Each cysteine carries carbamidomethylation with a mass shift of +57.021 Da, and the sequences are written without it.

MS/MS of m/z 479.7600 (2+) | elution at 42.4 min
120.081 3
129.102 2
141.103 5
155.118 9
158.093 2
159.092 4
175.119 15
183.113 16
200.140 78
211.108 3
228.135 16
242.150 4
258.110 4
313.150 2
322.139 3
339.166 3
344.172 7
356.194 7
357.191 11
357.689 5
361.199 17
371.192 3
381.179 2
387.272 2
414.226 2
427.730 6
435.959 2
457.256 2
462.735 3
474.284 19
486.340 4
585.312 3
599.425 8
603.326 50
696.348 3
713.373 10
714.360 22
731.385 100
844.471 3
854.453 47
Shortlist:
- NLQEIWR | near certain, 99%
Chemical formula: C43H67N13O12 | Error: +2.3 ppm | Share of listed intensity explained: 76% | Backbone bonds with an ion: 6 of 6 | Organism: Homo sapiens | Observed mass: 957.505 Da | Residues whose order the peaks leave open: none
Matched peaks: 158.093 y1-17 | 159.092 immonium W | 175.119 y1 | 200.140 a2 | 211.108 b2-17 | 228.135 b2 | 242.150 internal LQ | 258.110 internal QE | 339.166 b3-17 | 344.172 y2-17 | 356.194 b3 | 357.191 y5-18(2+) | 361.199 y2 | 371.192 internal LQE | 414.226 y6-17(2+) | 457.256 y3-17 | 474.284 y3 | 585.312 y4-18 | 603.326 y4 | 713.373 y5-18 | 714.360 y5-17 | 731.385 y5 | 844.471 y6

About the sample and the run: In terms of species, the sample is from Homo sapiens. enzyme=trypsin. For these spectra the fragmentation method was HCD.